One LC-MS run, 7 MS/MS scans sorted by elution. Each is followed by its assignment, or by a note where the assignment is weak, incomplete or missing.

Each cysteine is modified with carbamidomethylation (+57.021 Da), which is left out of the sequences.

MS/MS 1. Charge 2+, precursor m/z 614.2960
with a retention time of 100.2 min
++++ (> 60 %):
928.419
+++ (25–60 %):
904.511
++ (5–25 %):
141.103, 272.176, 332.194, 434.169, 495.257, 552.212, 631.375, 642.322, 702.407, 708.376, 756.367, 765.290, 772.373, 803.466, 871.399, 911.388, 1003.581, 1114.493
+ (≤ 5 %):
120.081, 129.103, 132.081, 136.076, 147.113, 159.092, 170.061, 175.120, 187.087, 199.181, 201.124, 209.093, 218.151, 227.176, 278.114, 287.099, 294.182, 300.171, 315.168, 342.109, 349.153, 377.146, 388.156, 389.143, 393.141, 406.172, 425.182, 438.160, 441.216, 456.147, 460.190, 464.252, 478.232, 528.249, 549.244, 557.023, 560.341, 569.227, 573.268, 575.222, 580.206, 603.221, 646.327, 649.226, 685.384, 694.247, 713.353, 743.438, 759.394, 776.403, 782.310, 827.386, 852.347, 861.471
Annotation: 147.113 [y1]; 218.151 [y2]; 332.194 [y3]; 495.257 [y4]; 642.322 [y5]; 756.367 [y6]; 871.399 [y7]; 928.419 [y8]; 1114.493 [y9]; 300.171 [b2]; 129.103 [y1-H2O]; 201.124 [y2-NH3]; 315.168 [y3-NH3]; 478.232 [y4-NH3]; 911.388 [y8-NH3]; 549.244 [y9-NH3++]; 569.227 [b5-NH3]; 272.176 [a2]; 278.114 [YN internal]; 287.099 [GN[Deamidated]N internal]; 349.153 [YNA internal]; 377.146 [N[Deamidated]NF internal]; 425.182 [NFY internal]; 434.169 [GN[Deamidated]NF internal]; 120.081 [immonium F]; 136.076 [immonium Y]; 159.092 [immonium W]
Proposed sequence: LWGN[Deamidated]NFYNAK
Probability correct: 0.95
PTMs: deamidation on N4
Error: +4.4 ppm
Protein match: Elongation factor 2, putative (BN1205_043820, B6KID3)

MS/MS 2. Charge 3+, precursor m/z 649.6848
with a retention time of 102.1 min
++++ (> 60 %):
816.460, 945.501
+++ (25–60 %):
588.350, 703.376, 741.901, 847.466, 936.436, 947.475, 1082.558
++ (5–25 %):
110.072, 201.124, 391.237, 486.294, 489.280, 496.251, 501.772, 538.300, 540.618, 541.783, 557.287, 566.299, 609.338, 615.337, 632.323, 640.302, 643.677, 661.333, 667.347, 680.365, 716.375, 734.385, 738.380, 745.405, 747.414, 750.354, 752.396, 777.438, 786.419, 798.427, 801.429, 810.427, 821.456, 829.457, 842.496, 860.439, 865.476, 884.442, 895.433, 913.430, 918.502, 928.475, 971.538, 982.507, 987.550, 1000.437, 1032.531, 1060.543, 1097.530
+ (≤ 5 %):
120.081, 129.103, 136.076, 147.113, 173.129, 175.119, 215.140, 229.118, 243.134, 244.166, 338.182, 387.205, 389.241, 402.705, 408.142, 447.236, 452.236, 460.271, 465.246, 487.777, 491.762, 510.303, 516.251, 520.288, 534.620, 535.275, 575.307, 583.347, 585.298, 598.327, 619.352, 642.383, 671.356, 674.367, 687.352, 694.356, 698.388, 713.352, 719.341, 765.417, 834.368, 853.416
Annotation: 147.113 [y1]; 389.241 [y3]; 460.271 [y4]; 575.307 [y5]; 674.367 [y6]; 745.405 [y7]; 860.439 [y8]; 947.475 [y9]; 1060.543 [y10]; 229.118 [b2]; 489.280 [b4]; 129.103 [y1-H2O]; 557.287 [y5-H2O]; 777.438 [y14-H2O++]; 201.124 [a2]; 643.677 [precursor-H2O+++]; 120.081 [immonium F]
Proposed sequence: EVFLRELISN[Deamidated]AVDALEK
Probability correct: 0.90
PTMs: deamidation on N10
Error: -1.8 ppm
Protein match: Heat shock protein 90, putative (BN1205_104350, B9QJS4)

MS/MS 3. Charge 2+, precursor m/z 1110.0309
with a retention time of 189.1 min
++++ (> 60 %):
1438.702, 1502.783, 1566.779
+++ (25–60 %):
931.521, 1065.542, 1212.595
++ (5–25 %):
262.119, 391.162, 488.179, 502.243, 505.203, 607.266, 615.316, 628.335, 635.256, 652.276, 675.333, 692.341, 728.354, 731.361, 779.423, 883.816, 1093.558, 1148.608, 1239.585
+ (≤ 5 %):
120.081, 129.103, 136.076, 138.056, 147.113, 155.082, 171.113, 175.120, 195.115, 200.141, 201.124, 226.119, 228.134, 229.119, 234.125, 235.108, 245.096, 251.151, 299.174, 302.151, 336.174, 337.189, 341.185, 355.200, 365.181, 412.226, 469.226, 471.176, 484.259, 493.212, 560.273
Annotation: 147.113 [y1]; 365.181 [y3]; 502.243 [y4]; 1212.595 [y10]; 1566.779 [y14]; 262.119 [b2]; 391.162 [b3]; 505.203 [b4]; 652.276 [b5]; 129.103 [y1-H2O]; 1502.783 [y14-CH4SO]; 245.096 [b2-NH3]; 488.179 [b4-NH3]; 635.256 [b5-NH3]; 234.125 [a2]; 302.151 [FPG internal]; 355.200 [PGLS internal]; 469.226 [LHAM[Oxidation] internal]; 120.081 [immonium F]
Proposed sequence: NFENFPGLSPEELELHAM[Oxidation]K at M+1
Probability correct: 0.90
PTMs: oxidation on M18
Protein match: Proteasome subunit alpha type 1, putative (BN1205_028775, A0A125YIQ4)

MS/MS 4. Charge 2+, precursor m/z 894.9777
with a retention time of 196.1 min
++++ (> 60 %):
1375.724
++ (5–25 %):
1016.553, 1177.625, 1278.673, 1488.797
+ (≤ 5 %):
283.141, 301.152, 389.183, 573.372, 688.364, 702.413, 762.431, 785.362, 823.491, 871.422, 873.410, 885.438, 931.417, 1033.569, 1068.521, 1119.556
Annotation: 573.372 [y5]; 702.413 [y6]; 1033.569 [y8]; 1177.625 [y10]; 1278.673 [y11]; 1375.724 [y12]; 688.364 [y12++]; 1488.797 [y13]; 301.152 [b3]; 1016.553 [y8-NH3]; 283.141 [b3-H2O]
Proposed sequence: ATQLPTGSW[Dioxidation]LEVSVLR
Probability correct: 0.40

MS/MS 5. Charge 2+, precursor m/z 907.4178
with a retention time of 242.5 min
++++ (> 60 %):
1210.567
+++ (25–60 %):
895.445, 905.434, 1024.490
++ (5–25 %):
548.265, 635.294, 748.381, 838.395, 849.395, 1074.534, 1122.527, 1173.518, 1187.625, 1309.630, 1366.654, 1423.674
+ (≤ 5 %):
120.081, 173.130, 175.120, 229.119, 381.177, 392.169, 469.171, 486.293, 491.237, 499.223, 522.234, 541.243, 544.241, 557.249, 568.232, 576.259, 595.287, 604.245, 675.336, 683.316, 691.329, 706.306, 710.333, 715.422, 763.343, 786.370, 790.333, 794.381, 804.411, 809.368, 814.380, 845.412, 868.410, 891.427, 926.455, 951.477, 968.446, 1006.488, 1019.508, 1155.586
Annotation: 175.120 [y1]; 392.169 [y3]; 491.237 [y4]; 548.265 [y5]; 635.294 [y6]; 748.381 [y7]; 895.445 [y8]; 1024.490 [y9]; 1210.567 [y10]; 1309.630 [y11]; 1366.654 [y12]; 1423.674 [y13]; 790.333 [b8]; 1006.488 [y9-H2O]; 120.081 [immonium F]
Proposed sequence: SSSEGGVWEFLSGVCGR
Probability correct: 0.99
PTMs: only the fixed ones
Error: +6.0 ppm
Protein match: Putative transmembrane protein (BN1205_075400, A0A0F7V101)

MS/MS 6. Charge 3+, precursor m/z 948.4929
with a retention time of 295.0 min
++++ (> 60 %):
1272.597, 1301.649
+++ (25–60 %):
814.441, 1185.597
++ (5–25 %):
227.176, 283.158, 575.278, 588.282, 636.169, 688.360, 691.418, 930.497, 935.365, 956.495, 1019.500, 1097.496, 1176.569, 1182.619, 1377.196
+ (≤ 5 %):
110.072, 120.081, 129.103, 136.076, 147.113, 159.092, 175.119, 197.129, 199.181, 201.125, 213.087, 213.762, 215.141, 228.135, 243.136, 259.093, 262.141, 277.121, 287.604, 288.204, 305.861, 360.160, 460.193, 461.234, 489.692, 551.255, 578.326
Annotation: 147.113 [y1]; 262.141 [y2]; 461.234 [y4]; 575.278 [y5]; 688.360 [y6]; 930.497 [y8]; 1301.649 [y11]; 1185.597 [y21++]; 227.176 [b2]; 129.103 [y1-H2O]; 1182.619 [b21-H2O++]; 199.181 [a2]; 360.160 [LMD internal]
Proposed sequence: ILMDPGKDEGLMKIEIEEILNAQDK at M+1
Probability correct: 0.90
PTMs: none
Protein match: Calcium-binding protein TgpCaBP (TGRH88_074190, A0A7J6K452)

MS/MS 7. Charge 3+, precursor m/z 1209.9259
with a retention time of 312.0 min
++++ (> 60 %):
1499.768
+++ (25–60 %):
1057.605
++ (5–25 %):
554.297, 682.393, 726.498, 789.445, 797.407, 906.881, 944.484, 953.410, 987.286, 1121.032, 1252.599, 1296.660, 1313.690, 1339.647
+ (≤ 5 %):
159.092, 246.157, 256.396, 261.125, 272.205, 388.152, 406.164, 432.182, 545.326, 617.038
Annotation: 554.297 [y4]; 682.393 [y5]; 944.484 [y7]; 1313.690 [y10]; 1499.768 [y11]; 406.164 [b3]; 1296.660 [y10-NH3]; 388.152 [b3-H2O]; 906.881 [b17-H2O++]; 261.125 [PY internal]; 159.092 [immonium W]
Proposed sequence: EEFAEATIGHSPDETDTALIWQQLFDKPYFK at M+1
Probability correct: 0.60

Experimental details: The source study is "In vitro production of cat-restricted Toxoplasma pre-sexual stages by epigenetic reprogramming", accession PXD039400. The study covers Homo sapiens and Toxoplasma gondii RH. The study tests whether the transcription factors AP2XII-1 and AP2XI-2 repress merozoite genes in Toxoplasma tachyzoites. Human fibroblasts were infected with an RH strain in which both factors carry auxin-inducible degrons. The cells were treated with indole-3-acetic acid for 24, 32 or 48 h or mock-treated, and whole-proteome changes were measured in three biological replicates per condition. Conditions of this sample: strain: RH AP2XII-1 mAID / AP2XI-2 mAID; material: infected human foreskin fibroblast cells; genotype: AP2XII-1 and AP2XI-2 conditional double knockdown (auxin-inducible degron); treatment: indole-3-acetic acid (AP2 depletion); time: 48 h; medium: DMEM with 10% fetal bovine serum. Enzyme: trypsin. Note that the instrument was Q Exactive HF.